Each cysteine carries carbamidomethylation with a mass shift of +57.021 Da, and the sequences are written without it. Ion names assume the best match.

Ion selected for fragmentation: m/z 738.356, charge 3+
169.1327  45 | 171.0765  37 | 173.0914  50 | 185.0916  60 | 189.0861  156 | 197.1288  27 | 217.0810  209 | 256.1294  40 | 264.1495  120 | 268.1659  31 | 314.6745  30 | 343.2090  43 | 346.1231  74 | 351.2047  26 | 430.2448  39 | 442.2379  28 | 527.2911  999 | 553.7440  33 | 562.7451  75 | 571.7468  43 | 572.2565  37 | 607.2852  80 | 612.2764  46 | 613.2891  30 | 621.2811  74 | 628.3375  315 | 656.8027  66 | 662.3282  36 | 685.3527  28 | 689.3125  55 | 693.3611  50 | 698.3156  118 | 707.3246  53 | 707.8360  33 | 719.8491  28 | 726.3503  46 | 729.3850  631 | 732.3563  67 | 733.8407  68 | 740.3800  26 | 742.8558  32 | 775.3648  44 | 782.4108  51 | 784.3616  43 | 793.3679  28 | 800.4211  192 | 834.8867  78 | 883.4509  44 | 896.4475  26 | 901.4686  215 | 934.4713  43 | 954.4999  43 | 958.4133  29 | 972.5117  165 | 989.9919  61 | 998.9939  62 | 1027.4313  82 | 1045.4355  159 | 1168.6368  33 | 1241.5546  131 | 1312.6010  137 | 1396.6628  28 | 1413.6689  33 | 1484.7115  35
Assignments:
y3: 343.2090
y4: 430.2448
y5: 527.2911
y5²⁺: 264.1495
y6: 628.3375
y6²⁺: 314.6745
y7: 729.3850
y8: 800.4211
y9: 901.4686
y10: 972.5117
y12: 1168.6368
y15²⁺: 740.3800
y19²⁺: 934.4713
y20²⁺: 998.9939
b2: 217.0810
b3: 346.1231
b9: 958.4133
b10: 1045.4355
b11²⁺: 571.7468
b12: 1241.5546
b12²⁺: 621.2811
b13: 1312.6010
b13²⁺: 656.8027
b14: 1413.6689
b14²⁺: 707.3246
b15: 1484.7115
b15²⁺: 742.8558
b16²⁺: 793.3679
y8-H2O: 782.4108
y9-H2O: 883.4509
y9-H2O²⁺: 442.2379
y10-H2O: 954.4999
y20-H2O²⁺: 989.9919
b10-H2O: 1027.4313
b11-H2O²⁺: 562.7451
b12-H2O²⁺: 612.2764
b14-H2O²⁺: 698.3156
b15-H2O²⁺: 733.8407
b16-H2O²⁺: 784.3616
b17-H2O²⁺: 834.8867
a2: 189.0861
prec-H2O³⁺: 732.3563
int(PV-CO): 169.1327
int(AT): 173.0914
int(SP): 185.0916
int(PV): 197.1288
int(SPA): 256.1294
int(PVA): 268.1659
Call: SEESTTVHSSPVATATTPSPAR (confidence 0.99)
Theoretical neutral mass: 2212.0608 Da
Share of listed intensity explained: 89%
Residues the ladder does not order: S1-E2, S4-V7, H8-S9, P20-R22

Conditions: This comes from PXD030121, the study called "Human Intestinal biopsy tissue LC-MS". The sample was sourced from Homo sapiens. Conditions of this sample: material: colon biopsy tissue; clinical group: severe ulcerative colitis; treatment: none (no infliximab history). Proteins were subjected to digestion with trypsin. Mass spectrometer Orbitrap Exploris 480, fragmentation HCD.